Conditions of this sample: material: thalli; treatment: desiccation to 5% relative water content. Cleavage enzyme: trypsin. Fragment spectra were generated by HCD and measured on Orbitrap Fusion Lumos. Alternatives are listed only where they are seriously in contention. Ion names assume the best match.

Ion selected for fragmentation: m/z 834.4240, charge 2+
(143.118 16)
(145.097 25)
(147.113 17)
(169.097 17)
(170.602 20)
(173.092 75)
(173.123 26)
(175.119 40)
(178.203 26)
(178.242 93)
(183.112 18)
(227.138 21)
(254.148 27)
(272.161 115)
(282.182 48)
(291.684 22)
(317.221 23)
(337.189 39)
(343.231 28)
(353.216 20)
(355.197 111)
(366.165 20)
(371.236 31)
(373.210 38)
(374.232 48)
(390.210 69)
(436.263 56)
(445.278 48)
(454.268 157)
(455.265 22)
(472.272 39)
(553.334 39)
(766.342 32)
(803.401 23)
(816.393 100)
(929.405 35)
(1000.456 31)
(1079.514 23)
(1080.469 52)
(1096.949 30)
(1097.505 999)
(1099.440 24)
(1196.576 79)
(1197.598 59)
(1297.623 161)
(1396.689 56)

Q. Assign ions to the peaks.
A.
- y1 +R, 175.119
- y3 +SQ, 390.210
- y6 +FND, 766.342
- y7 +Y, 929.405
- y8 +A, 1000.456
- y9 +P, 1097.505
- y10 +V, 1196.576
- y11 +T, 1297.623
- y12 +V, 1396.689
- b2 +TA, 173.092
- b3 +V, 272.161
- b4 +V, 371.236
- b5 +T, 472.272
- y9-NH3, 1080.469
- b3-H2O, 254.148
- b4-H2O, 353.216
- b5-H2O, 454.268
- b6-H2O, 553.334
- a2, 145.097
- int PA, 169.097

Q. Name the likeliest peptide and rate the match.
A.
1) TAVVTVPAYFNDSQR	almost certain

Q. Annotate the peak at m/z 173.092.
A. m/z 173.092 is due to b2, that is, the first 2 residues (TA), charge 1+.

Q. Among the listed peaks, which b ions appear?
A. b2, b3, b4 and b5.

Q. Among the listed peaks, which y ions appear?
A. y1, y3, y6, y7, y8, y9, y10, y11 and y12.

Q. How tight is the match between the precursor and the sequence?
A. Expected m/z 834.4230; deviation +1.2 ppm.